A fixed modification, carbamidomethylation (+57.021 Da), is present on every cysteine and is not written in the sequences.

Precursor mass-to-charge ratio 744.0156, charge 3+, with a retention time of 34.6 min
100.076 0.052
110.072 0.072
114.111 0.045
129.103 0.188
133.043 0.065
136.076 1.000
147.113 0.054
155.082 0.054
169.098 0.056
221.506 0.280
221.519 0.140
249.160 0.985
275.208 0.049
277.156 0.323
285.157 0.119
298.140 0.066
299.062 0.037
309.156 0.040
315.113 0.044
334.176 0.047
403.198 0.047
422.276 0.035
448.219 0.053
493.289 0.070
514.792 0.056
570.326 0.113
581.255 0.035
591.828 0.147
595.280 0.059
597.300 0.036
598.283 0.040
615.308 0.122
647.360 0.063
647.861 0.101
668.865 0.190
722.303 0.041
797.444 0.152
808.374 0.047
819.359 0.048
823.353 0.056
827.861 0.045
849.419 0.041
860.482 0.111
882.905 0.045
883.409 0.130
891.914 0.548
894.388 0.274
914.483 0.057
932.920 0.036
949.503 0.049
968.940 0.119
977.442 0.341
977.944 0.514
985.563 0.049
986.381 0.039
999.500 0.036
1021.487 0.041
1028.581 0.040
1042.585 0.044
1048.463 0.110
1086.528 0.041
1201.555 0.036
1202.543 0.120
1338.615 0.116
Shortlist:
1. YLGNPAEFHDSSDHHTFKK, probability 0.99
Elemental formula: C100H140N28O31
Intensity explained: 62%
Protein's organism: Homo sapiens
Observed mass: 2229.025 Da
Order taken from the database: Y1-L2, P5-F8, S12-D13, H14-T16
Annotation:
m/z 136.076: imm(Y)
m/z 249.160: a2
m/z 891.914: y15^2
m/z 977.944: y17^2+i
m/z 977.442: y17^2
m/z 277.156: b2
m/z 129.103: y1-H2O
m/z 797.444: y6
m/z 883.409: y15-NH3^2
m/z 285.157: internal LGN
m/z 968.940: y17-NH3^2
m/z 1338.615: y11
m/z 110.072: imm(H)
m/z 298.140: internal PAE
m/z 169.098: internal PA
m/z 147.113: y1
m/z 448.219: b4
m/z 275.208: y2
m/z 334.176: b3
m/z 882.905: y15-H2O^2
m/z 1086.528: y9
m/z 999.500: y8
m/z 1201.555: y10
m/z 422.276: y3

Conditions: The specimen is from Homo sapiens. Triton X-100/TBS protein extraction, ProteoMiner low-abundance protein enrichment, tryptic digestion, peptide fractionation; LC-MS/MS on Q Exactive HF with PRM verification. Recorded for this sample: material: kidney tissue; method: LC-MS/MS, Q Exactive HF. The experiment used HCD for fragmentation.